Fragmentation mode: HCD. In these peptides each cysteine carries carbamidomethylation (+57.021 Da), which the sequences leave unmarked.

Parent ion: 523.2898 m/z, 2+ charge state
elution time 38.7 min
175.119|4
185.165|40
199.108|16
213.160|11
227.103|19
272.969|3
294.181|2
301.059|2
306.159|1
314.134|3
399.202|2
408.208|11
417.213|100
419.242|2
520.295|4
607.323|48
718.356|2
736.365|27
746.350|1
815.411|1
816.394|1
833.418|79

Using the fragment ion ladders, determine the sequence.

For precursor m/z 523.2898 and charge 2+: neutral mass 1044.565 Da.

y series, C-terminal end first, starting from the mass of water plus a proton (19.018):
y1 175.119: +156.101 = R
y2 306.159: +131.040 = M
y3 419.242: +113.083 = L/I
y4 520.295: +101.053 = T
y5 607.323: +87.028 = S
y6 736.365: +129.042 = E
y7 833.418: +97.053 = P
Remainder from the last y ion to MH+: 212.15 = a gap, perhaps L/I + V

So far the sequence reads [212.15]PESTLMR, with masses in place of the unread parts. Mass does not tell L from I, so L stands for either.

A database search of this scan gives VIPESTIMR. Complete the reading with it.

Gap 212.15 -> VI (212.152)
Whole peptide: calculated 1044.564 Da, measured 1044.565.

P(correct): 0.99
Ions assigned:
y7(2+)	417.213
y7	833.418
y5	607.323
a2	185.165
y6	736.365
int(PE)	227.103
int(PE-CO)	199.108
b2	213.160
y7-H2O(2+)	408.208
y4	520.295
y1	175.119
int(PES)	314.134
y6-H2O	718.356
y3	419.242
y7-NH3	816.394
y2	306.159
y7-H2O	815.411